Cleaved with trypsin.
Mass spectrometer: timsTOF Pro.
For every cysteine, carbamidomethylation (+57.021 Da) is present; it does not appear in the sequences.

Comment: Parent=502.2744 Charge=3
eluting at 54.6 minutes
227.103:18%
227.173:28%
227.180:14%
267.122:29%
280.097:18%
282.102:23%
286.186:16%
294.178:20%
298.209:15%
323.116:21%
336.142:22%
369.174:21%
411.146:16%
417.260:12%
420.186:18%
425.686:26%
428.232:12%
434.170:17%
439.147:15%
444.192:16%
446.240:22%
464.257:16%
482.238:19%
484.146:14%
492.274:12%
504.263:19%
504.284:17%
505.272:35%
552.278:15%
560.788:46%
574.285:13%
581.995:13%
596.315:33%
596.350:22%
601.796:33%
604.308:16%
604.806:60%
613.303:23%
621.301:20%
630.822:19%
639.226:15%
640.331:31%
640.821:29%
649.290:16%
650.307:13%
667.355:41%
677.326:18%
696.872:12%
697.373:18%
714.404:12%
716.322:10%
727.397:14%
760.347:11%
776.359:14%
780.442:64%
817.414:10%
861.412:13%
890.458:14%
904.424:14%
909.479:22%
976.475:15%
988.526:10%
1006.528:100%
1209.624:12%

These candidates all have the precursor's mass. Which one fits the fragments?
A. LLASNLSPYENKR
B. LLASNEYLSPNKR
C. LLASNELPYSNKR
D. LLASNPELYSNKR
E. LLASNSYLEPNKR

Select D (LLASNPELYSNKR).

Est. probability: 0.99
Interpreted peaks:
227.173: b2
286.186: y2-NH3
298.209: b3
417.260: y3
446.240: y7-H2O 2+
504.284: y4
552.278: y9-NH3 2+
560.788: y9 2+
596.350: b6
604.308: y10 2+
630.822: y11-H2O 2+
667.355: y5
780.442: y6
909.479: y7
988.526: y8-H2O
1006.528: y8